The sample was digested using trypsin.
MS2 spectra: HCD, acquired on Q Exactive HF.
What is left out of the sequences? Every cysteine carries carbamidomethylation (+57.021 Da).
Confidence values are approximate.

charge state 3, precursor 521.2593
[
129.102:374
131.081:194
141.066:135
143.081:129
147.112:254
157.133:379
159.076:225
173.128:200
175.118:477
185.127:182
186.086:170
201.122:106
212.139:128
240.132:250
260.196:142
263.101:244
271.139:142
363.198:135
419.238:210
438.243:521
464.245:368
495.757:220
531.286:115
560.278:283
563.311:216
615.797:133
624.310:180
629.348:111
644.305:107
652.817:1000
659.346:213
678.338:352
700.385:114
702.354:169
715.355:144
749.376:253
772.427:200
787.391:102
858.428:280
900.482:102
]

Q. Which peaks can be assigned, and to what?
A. 175.12 y1; 419.24 y3; 438.24 y8++; 495.76 y9++; 560.28 y10++; 624.31 y11++; 652.82 y12++; 702.35 y13++; 159.08 b2; 629.35 y5-NH3; 700.39 y6-NH3; 615.80 y11-NH3++; 644.31 y12-NH3++; 141.07 b2-H2O; 240.13 b3-H2O; 131.08 a2; 143.08 internal AA; 173.13 internal TV-CO; 186.09 internal GQ; 201.12 internal TV

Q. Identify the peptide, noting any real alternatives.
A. GTVGQEDSAAARPFR
Assignment confidence: 99%
Could also be: none
Probably co-isolated: LKEDTQVADVTTSR (3+, m/z 521.60): 363.20 y3; 464.25 y4; 563.31 y5; 678.34 y6; 715.36 b6; 749.38 y7